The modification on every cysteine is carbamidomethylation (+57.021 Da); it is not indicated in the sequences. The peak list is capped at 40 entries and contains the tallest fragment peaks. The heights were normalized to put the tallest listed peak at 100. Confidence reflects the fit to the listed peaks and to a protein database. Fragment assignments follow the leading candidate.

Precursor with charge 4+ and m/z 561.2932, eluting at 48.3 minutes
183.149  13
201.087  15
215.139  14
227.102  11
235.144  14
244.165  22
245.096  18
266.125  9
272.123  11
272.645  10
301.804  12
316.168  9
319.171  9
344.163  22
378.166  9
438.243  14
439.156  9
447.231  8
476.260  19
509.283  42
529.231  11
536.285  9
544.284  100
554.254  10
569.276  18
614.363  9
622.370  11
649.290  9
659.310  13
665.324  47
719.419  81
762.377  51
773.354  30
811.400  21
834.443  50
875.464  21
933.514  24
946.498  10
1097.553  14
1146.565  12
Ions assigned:
- 201.087: internal AE
- 227.102: internal EP
- 244.165: y2
- 266.125: internal AGH
- 272.123: internal AAE
- 378.166: internal YVD
- 438.243: y4
- 439.156: internal HGDE
- 476.260: internal PIAGH
- 509.283: y5
- 536.285: b5
- 622.370: y6
- 665.324: b6
- 719.419: y7
- 762.377: b7
- 834.443: y8
- 875.464: b8
- 933.514: y9
- 946.498: b9
Call: IIHGDEPLAAEYVDPIAGHPK
P(correct): 0.99
Molecular formula: C102H156N26O31
Monoisotopic mass: 2241.1430 Da
Precursor mass error: +0.3 ppm
Share of listed intensity explained: 55%
Source protein: PhoD-like phosphatase domain-containing protein (SMACR_02939, A0A8S8ZXB4)
Position in protein: 633-653
Protein's organism: Sordaria macrospora
Order not shown by the fragments: I1-D5, A10-Y12, G18-H19, P20-K21
Probable co-eluting peptide: ELPM(ox)VPGAVNDPQSGR (3+), giving y3 319.171, y4 447.231, y5 544.284, y6 659.310, y7 773.354, b8 811.400

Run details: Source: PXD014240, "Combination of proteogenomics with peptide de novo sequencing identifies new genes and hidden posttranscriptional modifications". The sample comes from Sordaria macrospora. Sample details: strain: R19027 (wild type); genotype: wild type; genome: PRJNA391581; material: mycelium; time: 7 days; medium: BMM liquid medium; method: trypsin digestion, pH 8. Digestion of the proteins employed trypsin.